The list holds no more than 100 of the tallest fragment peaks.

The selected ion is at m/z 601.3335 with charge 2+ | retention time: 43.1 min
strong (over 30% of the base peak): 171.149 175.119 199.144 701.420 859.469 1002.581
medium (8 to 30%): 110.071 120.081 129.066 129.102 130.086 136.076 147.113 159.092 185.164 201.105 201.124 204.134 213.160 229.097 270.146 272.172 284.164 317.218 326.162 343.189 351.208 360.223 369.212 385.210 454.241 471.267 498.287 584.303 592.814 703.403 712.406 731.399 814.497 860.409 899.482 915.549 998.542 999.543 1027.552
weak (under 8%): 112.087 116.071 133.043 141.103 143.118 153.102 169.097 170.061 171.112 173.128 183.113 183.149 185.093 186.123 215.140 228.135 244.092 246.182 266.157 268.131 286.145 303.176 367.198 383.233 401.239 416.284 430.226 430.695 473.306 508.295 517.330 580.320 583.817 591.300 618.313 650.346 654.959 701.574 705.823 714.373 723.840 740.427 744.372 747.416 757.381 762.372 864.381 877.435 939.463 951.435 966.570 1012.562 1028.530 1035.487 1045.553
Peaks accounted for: 175.119 is y1 +R; 303.176 is y2 +Q; 471.267 is y4 +PA; 712.406 is y6 +QI; 859.469 is y7 +F; 508.295 is y8^2 +R; 343.189 is b2 +WR; 618.313 is b4 +FQ; 731.399 is b5 +I; 899.482 is b7 +PA; 1027.552 is b8 +Q; 454.241 is y4-NH3; 284.164 is y5-NH3^2; 998.542 is y8-NH3; 326.162 is b2-NH3; 714.373 is b5-NH3; 703.403 is a5; 592.814 is p-NH3^2; 112.087 is R-NH3 immonium; 120.081 is F immonium; 159.092 is W immonium
Peptide candidates:
- WRFQIPAQR (0.99)
Formula: C56H84N18O12 | Calculated monoisotopic mass: 1200.6516 Da | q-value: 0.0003 | Residues whose order the peaks leave open: P6-A7
Apparently also in the isolation window: VVSTLPSTVLGK [z=2] - 147.113 is y1; 199.144 is b2; 204.134 is y2; 317.218 is y3; 416.284 is y4; 517.330 is y5; 701.420 is y7; 814.497 is y8; 915.549 is y9; 1002.581 is y10

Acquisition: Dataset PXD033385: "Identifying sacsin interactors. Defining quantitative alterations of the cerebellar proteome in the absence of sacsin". The study covers Homo sapiens and Mus musculus. Experimental condition: strain: C57BL/6; material: cerebellum; genotype: wild type; extract: whole tissue lysate (8 M urea); method: Orbitrap Exploris 480. enzyme=trypsin. Fragmentation mode: HCD.